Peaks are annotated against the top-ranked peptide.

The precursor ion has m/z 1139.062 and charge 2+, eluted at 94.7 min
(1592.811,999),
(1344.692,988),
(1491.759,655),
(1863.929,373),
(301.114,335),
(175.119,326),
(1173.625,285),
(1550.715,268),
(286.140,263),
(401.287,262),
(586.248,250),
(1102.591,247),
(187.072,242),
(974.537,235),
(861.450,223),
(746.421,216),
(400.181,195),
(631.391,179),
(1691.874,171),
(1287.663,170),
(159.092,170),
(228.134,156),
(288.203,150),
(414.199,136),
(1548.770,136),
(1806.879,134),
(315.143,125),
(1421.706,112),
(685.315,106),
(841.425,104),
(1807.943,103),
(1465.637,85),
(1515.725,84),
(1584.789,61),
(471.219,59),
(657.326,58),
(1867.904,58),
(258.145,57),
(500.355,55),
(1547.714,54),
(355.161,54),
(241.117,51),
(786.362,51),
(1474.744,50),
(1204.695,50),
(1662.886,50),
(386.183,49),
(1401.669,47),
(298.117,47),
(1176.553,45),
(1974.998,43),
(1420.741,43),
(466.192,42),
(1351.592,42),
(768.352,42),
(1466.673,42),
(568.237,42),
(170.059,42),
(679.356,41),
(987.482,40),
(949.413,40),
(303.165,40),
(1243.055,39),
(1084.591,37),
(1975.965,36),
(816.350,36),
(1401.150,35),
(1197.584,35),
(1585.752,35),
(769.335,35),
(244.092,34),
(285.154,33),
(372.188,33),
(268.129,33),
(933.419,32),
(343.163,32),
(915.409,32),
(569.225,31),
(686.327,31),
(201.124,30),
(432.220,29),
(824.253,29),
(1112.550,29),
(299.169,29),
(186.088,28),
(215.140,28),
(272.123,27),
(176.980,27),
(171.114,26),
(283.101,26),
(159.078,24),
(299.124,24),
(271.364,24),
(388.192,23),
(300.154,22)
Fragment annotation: 175.119 y1 | 288.203 y2 | 401.287 y3 | 500.355 y4 | 631.391 y5 | 746.421 y6 | 861.450 y7 | 974.537 y8 | 1102.591 y9 | 1173.625 y10 | 1287.663 y11 | 1344.692 y12 | 1491.759 y13 | 1592.811 y14 | 1691.874 y15 | 1863.929 y17 | 187.072 b2 | 286.140 b3 | 414.199 b4 | 471.219 b5 | 586.248 b6 | 685.315 b7 | 786.362 b8 | 1084.591 y9-H2O | 1474.744 y13-NH3 | 987.482 y18-H2O 2+ | 268.129 b3-H2O | 568.237 b6-H2O | 569.225 b6-NH3 | 768.352 b8-H2O | 769.335 b8-NH3 | 159.078 a2 | 258.145 a3 | 171.114 internal AV | 186.088 internal QG | 201.124 internal VT | 228.134 internal VQ | 272.123 internal GDV | 285.154 internal VQG | 299.169 internal AVQ | 301.114 internal QGD | 400.181 internal VQGD
Best hit: DAVQGDVTFGNAQLDDMVLLR (confident)
Chemical formula: C97H157N27O34S
Calculated mass: 2276.1107 Da
Matched intensity: 73%
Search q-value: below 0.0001
Organism: Paracoccus denitrificans
Neutral mass: 2276.109 Da
Stretches of unproven order: D1-A2

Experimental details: Sample: Paracoccus denitrificans SD1. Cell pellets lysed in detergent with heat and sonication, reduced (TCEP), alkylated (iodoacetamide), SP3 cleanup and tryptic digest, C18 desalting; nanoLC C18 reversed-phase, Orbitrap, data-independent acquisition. Sample conditions: material: cells. The enzyme used for digestion was trypsin. Instrument and fragmentation method: Orbitrap Exploris 480, HCD.